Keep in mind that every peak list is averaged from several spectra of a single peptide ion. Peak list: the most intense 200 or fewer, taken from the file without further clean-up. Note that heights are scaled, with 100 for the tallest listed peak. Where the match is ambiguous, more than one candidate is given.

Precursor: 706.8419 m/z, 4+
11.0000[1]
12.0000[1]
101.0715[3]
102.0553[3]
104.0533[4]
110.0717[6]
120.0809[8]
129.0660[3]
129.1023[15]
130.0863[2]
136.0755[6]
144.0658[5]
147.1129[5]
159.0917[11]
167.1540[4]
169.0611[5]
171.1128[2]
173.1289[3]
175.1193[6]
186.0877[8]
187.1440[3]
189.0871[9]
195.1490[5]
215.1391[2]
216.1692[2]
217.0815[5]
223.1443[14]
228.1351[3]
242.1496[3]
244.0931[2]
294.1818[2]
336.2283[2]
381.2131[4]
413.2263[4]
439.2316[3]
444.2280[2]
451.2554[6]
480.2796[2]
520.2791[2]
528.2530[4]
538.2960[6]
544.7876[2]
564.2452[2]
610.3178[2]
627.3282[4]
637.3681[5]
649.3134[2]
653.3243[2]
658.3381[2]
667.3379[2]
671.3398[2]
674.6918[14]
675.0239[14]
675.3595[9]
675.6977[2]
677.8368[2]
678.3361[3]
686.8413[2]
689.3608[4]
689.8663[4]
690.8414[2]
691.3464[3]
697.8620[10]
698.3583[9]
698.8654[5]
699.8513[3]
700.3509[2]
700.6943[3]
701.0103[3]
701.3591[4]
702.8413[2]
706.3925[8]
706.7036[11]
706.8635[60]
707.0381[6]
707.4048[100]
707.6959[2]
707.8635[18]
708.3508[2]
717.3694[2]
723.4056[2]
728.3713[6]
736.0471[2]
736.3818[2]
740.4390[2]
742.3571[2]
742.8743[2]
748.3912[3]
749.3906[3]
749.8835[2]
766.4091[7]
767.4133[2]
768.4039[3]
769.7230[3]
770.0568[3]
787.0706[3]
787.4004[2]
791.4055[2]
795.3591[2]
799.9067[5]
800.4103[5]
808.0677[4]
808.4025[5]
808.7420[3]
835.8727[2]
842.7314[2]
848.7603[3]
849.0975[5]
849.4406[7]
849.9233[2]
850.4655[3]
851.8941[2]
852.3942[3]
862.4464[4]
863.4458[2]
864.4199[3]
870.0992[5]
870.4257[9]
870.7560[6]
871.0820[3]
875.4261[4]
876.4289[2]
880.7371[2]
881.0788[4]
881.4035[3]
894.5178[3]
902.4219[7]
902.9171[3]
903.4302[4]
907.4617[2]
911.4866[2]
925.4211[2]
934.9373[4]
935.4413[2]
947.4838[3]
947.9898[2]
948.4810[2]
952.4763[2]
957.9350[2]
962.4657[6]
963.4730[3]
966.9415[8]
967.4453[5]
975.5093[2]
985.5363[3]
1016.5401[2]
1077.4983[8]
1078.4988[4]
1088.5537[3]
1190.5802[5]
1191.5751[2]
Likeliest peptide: DTWDTHGGKEVTVEDLM(+15.99)KEVVTYR - near certain
PTMs: oxidation on M17
Elemental formula: C122H190N32O43S
Calculated monoisotopic mass: 2823.3385 Da
Explained intensity: 21%
Bond coverage: 15 of 23
Taxon: Escherichia coli
Stretches of unproven order: D1-T2, H6-G7, G8-E10, T12-V13, E14-D15, L16-M17, T22-Y23
What each peak is:
ion	m/z
imm(W)	159.0917
a2+	189.0871
y22+++ isotope	870.4257
y6+	766.4091
y4+	538.2960
y1+	175.1193
imm(Y)	136.0755
y22+++ 2nd isotope	870.7560
imm(H)	110.0717
y22+++	870.0992
y5+	637.3681
b2+	217.0815
y21+++ isotope	808.4025
y13++	799.9067
y13++ isotope	800.4103
y21+++	808.0677
imm(M)	104.0533
y6-H2O+	748.3912
y11++	699.8513
y6-H2O+ isotope	749.3906
y22+++ 3rd isotope	871.0820
y21+++ 2nd isotope	808.7420
y20+++ isotope	770.0568
imm(E)	102.0553
y20+++	769.7230
y11-NH3++	691.3464
y7+	894.5178
y3+	439.2316
y17+++	671.3398
y19+++ isotope	736.3818
y6+ isotope	767.4133
y11-H2O++	690.8414
y11++ isotope	700.3509
b15++	835.8727
y13-NH3++	791.4055
y4-H2O+	520.2791
y19+++	736.0471
b10++	564.2452

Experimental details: Source species: Escherichia coli. Fragmented using HCD.